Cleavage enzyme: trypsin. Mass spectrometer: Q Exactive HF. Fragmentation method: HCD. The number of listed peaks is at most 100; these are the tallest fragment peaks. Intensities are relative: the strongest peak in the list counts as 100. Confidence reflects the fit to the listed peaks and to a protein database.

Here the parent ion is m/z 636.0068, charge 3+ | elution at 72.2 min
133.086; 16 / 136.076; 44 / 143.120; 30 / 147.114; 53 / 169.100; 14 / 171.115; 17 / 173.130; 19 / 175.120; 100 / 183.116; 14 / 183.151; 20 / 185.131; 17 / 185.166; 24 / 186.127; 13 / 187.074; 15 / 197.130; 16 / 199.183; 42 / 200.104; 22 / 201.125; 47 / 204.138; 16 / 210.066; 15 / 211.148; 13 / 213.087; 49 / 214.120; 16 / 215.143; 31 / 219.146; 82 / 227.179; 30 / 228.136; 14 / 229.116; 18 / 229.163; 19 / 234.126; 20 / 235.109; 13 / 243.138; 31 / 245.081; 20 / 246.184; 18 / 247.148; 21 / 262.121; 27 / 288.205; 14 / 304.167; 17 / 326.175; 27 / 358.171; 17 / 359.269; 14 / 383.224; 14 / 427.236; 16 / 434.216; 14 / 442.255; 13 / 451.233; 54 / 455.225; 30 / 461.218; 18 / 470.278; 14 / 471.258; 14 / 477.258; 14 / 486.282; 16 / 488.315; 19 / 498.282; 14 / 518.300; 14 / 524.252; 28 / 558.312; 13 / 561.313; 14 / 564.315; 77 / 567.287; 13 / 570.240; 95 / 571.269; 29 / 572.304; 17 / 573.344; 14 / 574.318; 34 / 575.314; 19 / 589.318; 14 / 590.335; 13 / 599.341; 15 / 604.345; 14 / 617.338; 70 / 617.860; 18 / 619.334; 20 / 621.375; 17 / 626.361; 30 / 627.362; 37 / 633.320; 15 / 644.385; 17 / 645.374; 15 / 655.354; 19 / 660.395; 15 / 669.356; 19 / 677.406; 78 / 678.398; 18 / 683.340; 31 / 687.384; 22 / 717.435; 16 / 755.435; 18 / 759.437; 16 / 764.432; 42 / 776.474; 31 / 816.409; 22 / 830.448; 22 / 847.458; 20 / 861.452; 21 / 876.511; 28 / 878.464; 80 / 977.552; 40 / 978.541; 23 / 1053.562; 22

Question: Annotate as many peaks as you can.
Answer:
- 147.11: y1
- 246.18: y2
- 359.27: y3
- 488.32: y4
- 617.34: y5
- 764.43: y6
- 878.46: y7
- 977.55: y8
- 830.45: y14 2+
- 247.15: b2
- 572.30: b5
- 599.34: y5-H2O
- 861.45: y7-NH3
- 683.34: b6-H2O
- 219.15: a2

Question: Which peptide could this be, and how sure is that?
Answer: FVPDLEDIVNFEELVK 99%

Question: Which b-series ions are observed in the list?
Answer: b2 and b5.

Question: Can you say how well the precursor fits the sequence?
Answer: By calculation the m/z is 635.9997, which means an error of +11.2 ppm.

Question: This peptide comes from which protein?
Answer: WASH complex subunit 4 (WASHC4, Q2M389), residues 943 to 958.